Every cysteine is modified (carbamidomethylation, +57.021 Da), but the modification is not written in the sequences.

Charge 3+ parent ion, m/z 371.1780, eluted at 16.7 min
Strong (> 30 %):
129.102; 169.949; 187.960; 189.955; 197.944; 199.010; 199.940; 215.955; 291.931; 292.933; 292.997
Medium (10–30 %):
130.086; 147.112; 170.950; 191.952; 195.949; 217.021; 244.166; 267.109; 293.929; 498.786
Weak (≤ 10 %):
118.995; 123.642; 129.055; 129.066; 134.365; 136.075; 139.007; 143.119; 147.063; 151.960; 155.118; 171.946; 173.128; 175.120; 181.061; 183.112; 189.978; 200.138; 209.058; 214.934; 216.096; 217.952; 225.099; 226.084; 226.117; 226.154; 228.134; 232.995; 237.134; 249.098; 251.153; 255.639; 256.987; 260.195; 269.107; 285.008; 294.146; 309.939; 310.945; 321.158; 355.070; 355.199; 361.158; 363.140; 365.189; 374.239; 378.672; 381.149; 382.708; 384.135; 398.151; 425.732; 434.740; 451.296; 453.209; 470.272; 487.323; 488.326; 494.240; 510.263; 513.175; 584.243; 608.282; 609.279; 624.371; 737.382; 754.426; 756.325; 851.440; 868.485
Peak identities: 147.11 is y(1) +K, 244.17 is y(2) +P, 510.26 is y(4) +HE, 255.64 is y(4)²⁺, 321.16 is y(5)²⁺ +M, 756.33 is y(6) +D, 378.67 is y(6)²⁺, 129.10 is y(1)-H2O, 130.09 is y(1)-NH3, 226.15 is y(2)-H2O, 355.20 is y(3)-H2O, 225.10 is b(2)-H2O, 226.08 is b(2)-NH3, 453.21 is b(4)-H2O, 584.24 is b(5)-H2O, 361.16 is b(6)-H2O²⁺
Sequence: QNIDMHEPK
Estimated probability: 90%
Next best: nothing close
Formula: C46H74N14O16S | Calculated mass: 1110.5128 Da | Precursor error: -0.6 ppm | Share of listed intensity explained: 19% | Bond coverage: 5 of 8 | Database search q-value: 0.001 | Precursor neutral mass: 1110.512 Da | Order not shown by the fragments: Q1-I3, H6-E7

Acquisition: The protease here was trypsin. The spectra were recorded with HCD fragmentation.